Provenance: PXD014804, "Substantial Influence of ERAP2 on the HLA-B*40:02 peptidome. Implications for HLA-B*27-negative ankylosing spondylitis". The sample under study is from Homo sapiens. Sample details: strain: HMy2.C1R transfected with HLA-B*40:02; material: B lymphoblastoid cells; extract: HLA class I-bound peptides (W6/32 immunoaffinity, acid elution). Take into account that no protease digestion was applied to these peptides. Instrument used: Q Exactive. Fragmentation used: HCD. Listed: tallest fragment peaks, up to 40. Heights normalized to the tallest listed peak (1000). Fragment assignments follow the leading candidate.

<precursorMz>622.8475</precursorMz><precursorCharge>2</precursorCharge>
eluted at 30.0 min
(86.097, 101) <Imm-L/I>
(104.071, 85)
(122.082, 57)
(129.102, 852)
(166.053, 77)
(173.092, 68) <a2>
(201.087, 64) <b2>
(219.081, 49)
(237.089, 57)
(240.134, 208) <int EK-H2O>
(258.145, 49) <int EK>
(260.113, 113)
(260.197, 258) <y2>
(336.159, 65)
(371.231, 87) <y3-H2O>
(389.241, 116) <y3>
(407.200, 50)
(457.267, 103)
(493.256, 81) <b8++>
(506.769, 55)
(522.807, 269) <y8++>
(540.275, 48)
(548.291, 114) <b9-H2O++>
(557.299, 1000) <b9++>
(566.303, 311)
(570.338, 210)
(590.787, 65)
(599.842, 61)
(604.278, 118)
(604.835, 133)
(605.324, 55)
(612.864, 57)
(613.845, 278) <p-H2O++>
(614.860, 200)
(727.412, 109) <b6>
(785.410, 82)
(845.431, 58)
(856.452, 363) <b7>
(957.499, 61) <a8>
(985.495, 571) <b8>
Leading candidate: AEKREIEEKL
Confidence: probable, 95%
Close rivals: -
Mods: none
Molecular formula: C53H93N15O19
Error: +2.6 ppm
Share of listed intensity explained: 56%
Bond coverage: 5 of 9
Measured neutral mass: 1243.680 Da